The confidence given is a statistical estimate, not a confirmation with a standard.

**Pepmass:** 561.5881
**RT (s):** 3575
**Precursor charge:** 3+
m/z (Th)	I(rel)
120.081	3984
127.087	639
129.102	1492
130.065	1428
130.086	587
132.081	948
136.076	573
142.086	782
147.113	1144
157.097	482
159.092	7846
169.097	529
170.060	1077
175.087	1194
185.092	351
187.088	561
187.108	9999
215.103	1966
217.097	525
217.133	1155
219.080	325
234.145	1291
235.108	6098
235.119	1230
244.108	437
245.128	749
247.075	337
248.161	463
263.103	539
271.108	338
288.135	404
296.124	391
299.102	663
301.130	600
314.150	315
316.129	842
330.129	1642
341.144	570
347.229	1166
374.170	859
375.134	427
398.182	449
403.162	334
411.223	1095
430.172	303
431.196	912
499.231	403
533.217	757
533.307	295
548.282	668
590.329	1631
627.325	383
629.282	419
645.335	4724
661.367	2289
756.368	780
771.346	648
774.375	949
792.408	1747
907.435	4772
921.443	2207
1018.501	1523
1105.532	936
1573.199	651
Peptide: DFWESPFEPHYTK (99%)
Precursor error: +0.7 ppm
Bonds covered: 10 of 12
Observed mass: 1681.742 Da
Order not fixed by the main ion series: D1-F2, W3-E4
Ions assigned: {"imm(W)": 159.092, "a2": 235.108, "y5": 645.335, "imm(F)": 120.081, "y7": 921.443, "y8": 1018.501, "y1-H2O": 129.102, "internal PH": 235.119, "internal PF-CO": 217.133, "y1": 147.113, "y3": 411.223, "y6": 774.375, "y9": 1105.532, "internal PFE": 374.170, "internal WE": 316.129, "y6-H2O": 756.368, "internal PF": 245.128, "y4": 548.282, "internal PFEPHY": 771.346, "internal HY": 301.130, "y1-NH3": 130.086, "imm(Y)": 136.076, "b2": 263.103, "internal SP-CO": 157.097, "y2": 248.161, "internal PHY": 398.182, "internal WE-CO": 288.135, "internal PHYT": 499.231, "y5-H2O": 627.325, "internal SP": 185.092, "internal WES": 403.162}

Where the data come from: The sample analysed here came from Schistosoma mansoni. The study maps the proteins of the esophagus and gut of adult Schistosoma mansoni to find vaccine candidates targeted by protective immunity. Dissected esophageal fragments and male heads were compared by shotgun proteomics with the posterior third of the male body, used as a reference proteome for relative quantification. Sample details: material: esophageal fragment; time: adult, 45 days after mouse infection. The sample was digested using trypsin.